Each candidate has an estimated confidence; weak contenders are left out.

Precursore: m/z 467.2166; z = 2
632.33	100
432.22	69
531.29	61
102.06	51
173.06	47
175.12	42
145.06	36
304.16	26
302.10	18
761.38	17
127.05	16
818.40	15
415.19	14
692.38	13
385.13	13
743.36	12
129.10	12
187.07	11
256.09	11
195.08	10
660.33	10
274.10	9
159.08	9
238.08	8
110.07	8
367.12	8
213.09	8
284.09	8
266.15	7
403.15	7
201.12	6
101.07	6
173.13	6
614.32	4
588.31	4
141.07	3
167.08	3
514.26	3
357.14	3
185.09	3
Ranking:
#1 N[Deamidated]GETVQER	99%
Modifications: deamidation on N1 | Chemical formula: C36H60N12O17 | Calculated mass: 932.4199 Da | Mass error: -1.4 ppm | Species: Homo sapiens | Observed mass: 932.419 Da
Identified fragments: immonium Q 101.07; immonium E 102.06; a2 145.06; int(GE-CO) 159.08; b2 173.06; int(TV-CO) 173.13; y1 175.12; int(GE) 187.07; int(TV) 201.12; y4++ 266.15; a3 274.10; b3-H2O 284.09; b3 302.10; y2 304.16; b4-H2O 385.13; b4 403.15; y3-NH3 415.19; y3 432.22; y4-NH3 514.26; y4 531.29; y5-H2O 614.32; y5 632.33; y6-H2O 743.36; y6 761.38; y7 818.40

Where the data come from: Sample from Homo sapiens. The peptides result from digestion with trypsin. Fragmented by HCD.